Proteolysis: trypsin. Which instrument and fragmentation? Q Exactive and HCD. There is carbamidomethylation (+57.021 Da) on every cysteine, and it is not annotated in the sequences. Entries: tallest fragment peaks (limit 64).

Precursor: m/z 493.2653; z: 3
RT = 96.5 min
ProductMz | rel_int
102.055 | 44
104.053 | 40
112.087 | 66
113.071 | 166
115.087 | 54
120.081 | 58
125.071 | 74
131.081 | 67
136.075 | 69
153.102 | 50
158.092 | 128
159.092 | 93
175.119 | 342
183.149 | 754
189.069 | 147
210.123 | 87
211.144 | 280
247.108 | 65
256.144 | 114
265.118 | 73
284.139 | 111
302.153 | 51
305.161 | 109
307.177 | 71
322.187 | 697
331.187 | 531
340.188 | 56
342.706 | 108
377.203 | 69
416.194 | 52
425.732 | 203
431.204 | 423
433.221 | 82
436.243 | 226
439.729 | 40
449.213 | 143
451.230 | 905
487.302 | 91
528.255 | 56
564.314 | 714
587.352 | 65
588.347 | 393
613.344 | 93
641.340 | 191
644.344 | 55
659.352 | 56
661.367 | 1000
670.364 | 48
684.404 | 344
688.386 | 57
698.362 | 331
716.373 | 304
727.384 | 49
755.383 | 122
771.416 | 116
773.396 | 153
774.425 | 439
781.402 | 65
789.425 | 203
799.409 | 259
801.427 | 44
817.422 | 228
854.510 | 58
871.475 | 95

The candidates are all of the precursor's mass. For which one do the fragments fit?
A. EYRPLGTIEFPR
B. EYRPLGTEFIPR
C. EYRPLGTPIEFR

C, namely EYRPLGTPIEFR. Matches (b and y ions) = 8 for A, 7 for B and 10 for C.

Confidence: confident
Peak annotations:
ion	m/z
a1	102.06
R-NH3 immonium	112.09
F immonium	120.08
Y immonium	136.08
y1-NH3	158.09
y1	175.12
PL-CO internal	183.15
PL internal	211.14
a2	265.12
y2-NH3	305.16
y2	322.19
y5^2	331.19
PIE internal	340.19
b3-H2O	431.20
y3-H2O	433.22
b3	449.21
y3	451.23
b4-H2O	528.26
y4	564.31
b5-H2O	641.34
y5-NH3	644.34
b5	659.35
y5	661.37
b6-H2O	698.36
b6	716.37
a7	789.43
b7-H2O	799.41
y7-H2O	801.43
b7	817.42